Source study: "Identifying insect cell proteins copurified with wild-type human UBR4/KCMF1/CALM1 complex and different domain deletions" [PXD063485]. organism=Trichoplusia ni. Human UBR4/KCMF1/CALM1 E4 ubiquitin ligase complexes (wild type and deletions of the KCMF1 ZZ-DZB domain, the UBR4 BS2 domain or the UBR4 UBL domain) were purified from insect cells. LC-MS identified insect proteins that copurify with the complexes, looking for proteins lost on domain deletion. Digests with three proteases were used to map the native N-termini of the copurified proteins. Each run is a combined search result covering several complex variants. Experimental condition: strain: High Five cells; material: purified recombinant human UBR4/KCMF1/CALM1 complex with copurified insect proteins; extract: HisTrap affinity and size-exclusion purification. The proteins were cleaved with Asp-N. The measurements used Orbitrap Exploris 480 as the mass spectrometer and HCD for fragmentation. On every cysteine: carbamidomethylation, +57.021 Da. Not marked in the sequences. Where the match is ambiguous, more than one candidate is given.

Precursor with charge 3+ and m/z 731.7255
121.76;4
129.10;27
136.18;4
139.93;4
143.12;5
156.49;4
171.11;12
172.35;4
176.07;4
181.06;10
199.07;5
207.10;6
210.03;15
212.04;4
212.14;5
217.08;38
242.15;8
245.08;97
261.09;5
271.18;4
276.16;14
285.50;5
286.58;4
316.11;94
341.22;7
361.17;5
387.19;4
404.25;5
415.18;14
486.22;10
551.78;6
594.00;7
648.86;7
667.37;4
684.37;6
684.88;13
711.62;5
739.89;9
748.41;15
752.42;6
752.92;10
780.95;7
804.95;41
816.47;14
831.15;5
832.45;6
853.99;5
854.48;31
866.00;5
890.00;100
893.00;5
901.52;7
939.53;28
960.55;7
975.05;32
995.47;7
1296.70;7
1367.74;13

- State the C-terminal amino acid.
  Residue: glutamate (E).

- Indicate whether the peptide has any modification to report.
  No.

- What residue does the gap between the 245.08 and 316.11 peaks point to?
  The spacing comes out at 71.03. That corresponds to alanine (A), residue mass 71.04.

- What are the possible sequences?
  DEAVAVLQAHQAKQQATKKE
How sure: 0.99

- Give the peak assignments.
  276.16 = y2 +KE; 404.25 = y3 +K; 832.45 = y7; 960.55 = y8 +K; 1296.70 = y11 +HQA; 648.86 = y11++; 1367.74 = y12 +A; 684.37 = y12++; 748.41 = y13++ +Q; 804.95 = y14++ +L; 854.48 = y15++ +V; 890.00 = y16++ +A; 939.53 = y17++ +V; 975.05 = y18++ +A; 245.08 = b2 +DE; 316.11 = b3 +A; 415.18 = b4 +V; 486.22 = b5 +A; 739.89 = y13-NH3++; 217.08 = a2; 387.19 = a4; 143.12 = int. AV-CO; 171.11 = int. AV; 242.15 = int. LQ; 341.22 = int. VLQ

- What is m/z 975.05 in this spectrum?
  m/z 975.05 represents y18++, namely the last 18 residues (AVAVLQAHQAKQQATKKE), charge 2+.

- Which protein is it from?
  Polyadenylate-binding protein (LOC113496349, A0A7E5VT50), residues 592 to 611.